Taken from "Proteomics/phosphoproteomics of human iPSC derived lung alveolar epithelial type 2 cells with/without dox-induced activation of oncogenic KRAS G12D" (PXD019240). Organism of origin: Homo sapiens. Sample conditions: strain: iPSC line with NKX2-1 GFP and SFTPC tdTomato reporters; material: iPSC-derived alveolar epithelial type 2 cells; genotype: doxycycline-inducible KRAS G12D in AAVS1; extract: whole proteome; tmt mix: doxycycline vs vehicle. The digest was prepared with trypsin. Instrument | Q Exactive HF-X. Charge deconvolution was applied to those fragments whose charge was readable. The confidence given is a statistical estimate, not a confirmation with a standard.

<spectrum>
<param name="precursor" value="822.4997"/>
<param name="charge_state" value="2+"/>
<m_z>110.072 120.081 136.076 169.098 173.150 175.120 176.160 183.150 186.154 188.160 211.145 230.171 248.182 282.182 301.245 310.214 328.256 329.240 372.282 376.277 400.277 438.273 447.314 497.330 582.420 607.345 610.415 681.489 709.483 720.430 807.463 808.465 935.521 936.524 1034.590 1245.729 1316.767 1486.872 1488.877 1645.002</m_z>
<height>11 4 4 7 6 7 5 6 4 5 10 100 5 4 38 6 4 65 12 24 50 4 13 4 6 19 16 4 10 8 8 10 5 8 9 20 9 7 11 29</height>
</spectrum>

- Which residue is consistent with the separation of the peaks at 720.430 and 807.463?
  Difference 87.033, in line with serine (S) (residue mass 87.032).

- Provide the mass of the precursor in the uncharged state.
  1642.985 Da, from (m/z − 1.00728) × 2.

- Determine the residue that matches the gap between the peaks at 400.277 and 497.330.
  Peak-to-peak difference 97.053; matches proline (P), residue mass 97.053.

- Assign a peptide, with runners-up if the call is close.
  [+229.1629]-VAPLVQSLC[+57.0215]AK[+229.1629], 99%

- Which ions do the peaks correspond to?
  cleaved tag 230.17
b1 329.24
b2 400.28
a1 301.25
y1 376.28
y3 607.35
b4 610.42
y2 447.31
a2 372.28
internal PL 211.15
b5 709.48
y7 1034.59
y4 720.43
y5 807.46
internal AP 169.10
a4 582.42
internal PL-CO 183.15
internal PLV 310.21
y6 935.52
b3 497.33
internal APL 282.18
internal PLVQ 438.27
a5 681.49

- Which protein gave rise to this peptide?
  Acyl-CoA (8-3)-desaturase (FADS1, O60427), residues 399 to 409.

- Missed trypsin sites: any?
  No site was missed.